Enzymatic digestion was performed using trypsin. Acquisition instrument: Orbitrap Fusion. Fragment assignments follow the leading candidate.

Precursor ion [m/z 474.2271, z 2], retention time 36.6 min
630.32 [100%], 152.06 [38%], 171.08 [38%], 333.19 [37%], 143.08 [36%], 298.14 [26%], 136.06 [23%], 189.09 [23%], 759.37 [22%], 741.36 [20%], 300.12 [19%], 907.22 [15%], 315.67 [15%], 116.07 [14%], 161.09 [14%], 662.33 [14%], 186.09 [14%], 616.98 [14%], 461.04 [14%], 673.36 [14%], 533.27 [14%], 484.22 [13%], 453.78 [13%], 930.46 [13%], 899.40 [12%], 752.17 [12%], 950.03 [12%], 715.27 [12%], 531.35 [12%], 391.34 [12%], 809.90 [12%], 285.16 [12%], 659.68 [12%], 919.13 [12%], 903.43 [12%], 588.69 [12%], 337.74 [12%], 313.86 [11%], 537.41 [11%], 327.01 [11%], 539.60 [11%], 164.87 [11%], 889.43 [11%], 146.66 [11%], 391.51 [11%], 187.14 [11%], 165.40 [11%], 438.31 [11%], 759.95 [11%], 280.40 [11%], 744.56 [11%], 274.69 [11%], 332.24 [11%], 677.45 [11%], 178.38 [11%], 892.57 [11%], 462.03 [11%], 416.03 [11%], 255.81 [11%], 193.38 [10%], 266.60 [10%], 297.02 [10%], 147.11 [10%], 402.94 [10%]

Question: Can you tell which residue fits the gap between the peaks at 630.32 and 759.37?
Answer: With a residue mass of 129.04, glutamate (E) matches the gap of 129.05.

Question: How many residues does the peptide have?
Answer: Number of residues: 8.

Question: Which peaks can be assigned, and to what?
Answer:
  147.11 y1
  161.09 a2
  171.08 b2-H2O
  189.09 b2
  298.14 int EPA
  300.12 b3-H2O
  315.67 y5^2
  333.19 y2
  484.22 int PAEW
  533.27 y4
  630.32 y5
  741.36 y6-H2O
  759.37 y6

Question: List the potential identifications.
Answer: {"STEPAEWK": "99%"}

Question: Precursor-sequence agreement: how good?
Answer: The calculated m/z equals 474.2271; accordingly, the error equals 0.0 ppm.

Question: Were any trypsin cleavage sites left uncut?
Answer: No site was missed.